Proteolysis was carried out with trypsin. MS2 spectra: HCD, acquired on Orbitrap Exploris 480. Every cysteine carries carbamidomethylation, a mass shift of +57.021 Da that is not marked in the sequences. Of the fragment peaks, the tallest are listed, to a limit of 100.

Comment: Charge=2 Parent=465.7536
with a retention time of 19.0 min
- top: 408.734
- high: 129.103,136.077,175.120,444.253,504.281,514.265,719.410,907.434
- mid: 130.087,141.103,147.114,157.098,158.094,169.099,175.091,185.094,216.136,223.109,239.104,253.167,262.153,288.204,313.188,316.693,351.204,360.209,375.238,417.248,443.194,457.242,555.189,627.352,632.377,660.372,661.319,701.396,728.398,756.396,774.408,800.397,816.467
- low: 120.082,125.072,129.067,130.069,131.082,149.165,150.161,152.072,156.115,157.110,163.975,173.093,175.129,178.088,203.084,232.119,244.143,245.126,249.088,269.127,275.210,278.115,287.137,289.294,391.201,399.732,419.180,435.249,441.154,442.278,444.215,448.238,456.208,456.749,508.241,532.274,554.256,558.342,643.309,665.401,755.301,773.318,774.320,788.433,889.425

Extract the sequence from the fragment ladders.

The precursor m/z of 465.7536 at charge 2+ translates to a neutral mass of 929.493 Da.

y fragments, read from the C-terminus, starting with one water and one proton (19.018):
y1 175.120: +156.102 = R
y2 288.204: +113.084 = L/I
y3 417.248: +129.044 = E
y4 504.281: +87.033 = S
y5 632.377: +128.096 = K
y6 719.410: +87.033 = S
y7 816.467: +97.057 = P
Remaining mass between the last y ion and MH+: 114.03 = tentatively N, or G + G

b series | from N-terminus | start H+ (1.007):
b? 514.265: +513.258 = a gap of unknown composition
b? 643.309: +129.044 = E
b? 756.396: +113.087 = L/I
(MH+ - H2O) less the final b ion: 156.09 = R

These steps get as far as <gap 114.03>PSKSELR, leaving the gaps open. L = Leu or Ile.

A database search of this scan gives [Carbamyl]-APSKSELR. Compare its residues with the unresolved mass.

[Carbamyl]-A accounts for the 114.03 gap (calc. 114.043).
Peptide mass: 929.493 Da (calculated).

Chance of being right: 90%
Peak identities:
mz,ion
157.10,int. PS-CO
157.11,y1-H2O
158.09,y1-NH3
175.12,y1
185.09,int. PS
216.14,int. SK
288.20,y2
313.19,int. PSK
316.69,y5++
351.20,y6-H2O++
360.21,y6++
399.73,y7-H2O++
408.73,y7++
417.25,y3
456.75,precursor-H2O++
457.24,precursor-NH3++
504.28,y4
514.27,b5
632.38,y5
643.31,b6
701.40,y6-H2O
719.41,y6
728.40,a7
756.40,b7
816.47,y7